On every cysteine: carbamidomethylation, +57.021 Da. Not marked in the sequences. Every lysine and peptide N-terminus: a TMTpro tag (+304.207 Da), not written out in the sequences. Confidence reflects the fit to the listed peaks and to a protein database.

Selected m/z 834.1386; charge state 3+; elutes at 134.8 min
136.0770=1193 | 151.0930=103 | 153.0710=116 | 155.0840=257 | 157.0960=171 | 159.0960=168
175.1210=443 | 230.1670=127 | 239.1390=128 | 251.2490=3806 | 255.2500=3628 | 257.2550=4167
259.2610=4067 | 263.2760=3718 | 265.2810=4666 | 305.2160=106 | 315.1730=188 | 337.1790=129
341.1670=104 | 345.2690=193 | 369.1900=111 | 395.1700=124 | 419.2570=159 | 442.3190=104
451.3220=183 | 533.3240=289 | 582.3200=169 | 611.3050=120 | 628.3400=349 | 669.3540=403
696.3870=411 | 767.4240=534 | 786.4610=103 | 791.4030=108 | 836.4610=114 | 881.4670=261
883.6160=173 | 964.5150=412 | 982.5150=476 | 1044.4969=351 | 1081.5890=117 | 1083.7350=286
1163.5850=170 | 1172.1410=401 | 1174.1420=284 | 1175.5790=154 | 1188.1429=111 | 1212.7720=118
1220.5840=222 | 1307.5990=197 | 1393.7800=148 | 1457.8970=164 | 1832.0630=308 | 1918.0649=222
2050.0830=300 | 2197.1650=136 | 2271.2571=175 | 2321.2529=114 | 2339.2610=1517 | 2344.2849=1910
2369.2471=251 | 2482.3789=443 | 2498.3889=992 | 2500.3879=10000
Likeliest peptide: NYSPYDMLESIKK - highly likely
PTMs: only the fixed ones
Elemental formula: C95[13C]21H185N19[15N]6O32S
Calculated mass: 2499.3865 Da
Matched intensity: 27%
Protein: Annexin (Anxa2, A0A8C2QG32)
Protein positions: 234-246
Measured neutral mass: 2499.394 Da
Matched peaks: {"Imm-Y": 136.0770, "cleaved tag": 305.2160, "b1": 419.2570, "y2++": 442.3190, "y1": 451.3220, "b2": 582.3200, "b3": 669.3540, "y8++": 786.4610, "y2": 883.6160, "b6": 1044.4969, "y4": 1083.7350, "y5": 1212.7720, "y10": 1832.0630, "b12": 2050.0830, "parent": 2500.3879}

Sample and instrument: The material is from Cricetulus griseus. Sample conditions: run type: fraction series; strain: CHO-K1 GS; material: cells; extract: tryptic peptides, high pH reversed-phase fraction; fraction: fraction 3. Digest: trypsin. Measured on timsTOF Pro.